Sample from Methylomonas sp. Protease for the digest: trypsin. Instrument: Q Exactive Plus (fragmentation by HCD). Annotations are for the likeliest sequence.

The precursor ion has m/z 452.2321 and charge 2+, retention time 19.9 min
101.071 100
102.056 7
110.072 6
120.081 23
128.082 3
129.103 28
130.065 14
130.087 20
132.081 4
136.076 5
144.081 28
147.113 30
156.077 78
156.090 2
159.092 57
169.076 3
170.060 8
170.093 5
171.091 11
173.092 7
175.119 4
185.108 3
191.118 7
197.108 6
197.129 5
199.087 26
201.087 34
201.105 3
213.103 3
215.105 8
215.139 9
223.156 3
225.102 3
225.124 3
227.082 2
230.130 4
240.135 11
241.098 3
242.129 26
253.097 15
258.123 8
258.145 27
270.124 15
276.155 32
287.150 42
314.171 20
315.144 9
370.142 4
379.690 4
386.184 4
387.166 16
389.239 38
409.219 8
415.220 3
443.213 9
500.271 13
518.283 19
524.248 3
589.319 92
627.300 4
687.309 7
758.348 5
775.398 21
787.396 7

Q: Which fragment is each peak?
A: 147.11 is y1, 276.16 is y2, 389.24 is y3, 518.28 is y4, 589.32 is y5, 775.40 is y6, 315.14 is b2, 386.18 is b3, 129.10 is y1-H2O, 130.09 is y1-NH3, 258.15 is y2-H2O, 500.27 is y4-H2O, 379.69 is y6-NH3++, 101.07 is a1, 287.15 is a2, 173.09 is int. AE-CO, 201.09 is int. AE, 230.13 is int. WA-CO, 258.12 is int. WA, 314.17 is int. AEL, 387.17 is int. WAE, 443.21 is int. AELE, 102.06 is immonium E, 159.09 is immonium W

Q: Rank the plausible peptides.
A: (cam)-AWAELEK
Confidence in the match: good, 90%